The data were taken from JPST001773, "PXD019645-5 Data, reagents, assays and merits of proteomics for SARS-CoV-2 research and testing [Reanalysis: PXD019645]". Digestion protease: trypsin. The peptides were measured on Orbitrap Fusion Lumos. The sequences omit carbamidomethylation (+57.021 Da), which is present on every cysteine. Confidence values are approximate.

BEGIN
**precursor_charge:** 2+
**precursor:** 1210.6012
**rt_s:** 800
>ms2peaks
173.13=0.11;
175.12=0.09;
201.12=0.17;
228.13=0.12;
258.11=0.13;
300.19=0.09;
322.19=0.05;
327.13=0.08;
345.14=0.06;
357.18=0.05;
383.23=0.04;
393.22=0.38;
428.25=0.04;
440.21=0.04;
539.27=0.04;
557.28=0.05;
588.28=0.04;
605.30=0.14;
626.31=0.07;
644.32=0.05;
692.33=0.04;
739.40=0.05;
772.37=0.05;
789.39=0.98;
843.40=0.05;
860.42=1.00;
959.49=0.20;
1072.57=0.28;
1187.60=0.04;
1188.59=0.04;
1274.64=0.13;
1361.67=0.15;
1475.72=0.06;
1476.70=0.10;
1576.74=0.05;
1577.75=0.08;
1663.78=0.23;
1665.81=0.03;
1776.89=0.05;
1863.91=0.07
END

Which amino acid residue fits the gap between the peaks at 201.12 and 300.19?
Difference 99.07, in line with valine (V) (residue mass 99.07).

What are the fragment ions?
175.12	y1 +R
322.19	y2 +F
393.22	y3 +A
605.30	y5 +PD
692.33	y6 +S
789.39	y7 +P
860.42	y8 +A
959.49	y9 +V
1072.57	y10 +L
1187.60	y11 +D
1274.64	y12 +S
1361.67	y13 +S
1475.72	y14 +N
1663.78	y16 +ST
1863.91	y18 +SL
201.12	b2 +SL
300.19	b3 +V
428.25	b4 +Q
644.32	b6 +ES
588.28	y5-NH3
772.37	y7-NH3
843.40	y8-NH3
626.31	b6-H2O
739.40	b7-H2O
173.13	a2
228.13	int(VQ)
258.11	int(QE)
327.13	int(QES-H2O)
345.14	int(QES)
357.18	int(VQE)

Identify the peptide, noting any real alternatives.
SLVQESLSTNSSDLVAPSPDAFR [firm]

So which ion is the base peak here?
What appears at m/z 860.42 is y8, namely the last 8 residues (APSPDAFR), charge 1+.

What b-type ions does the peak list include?
b2, b3, b4 and b6.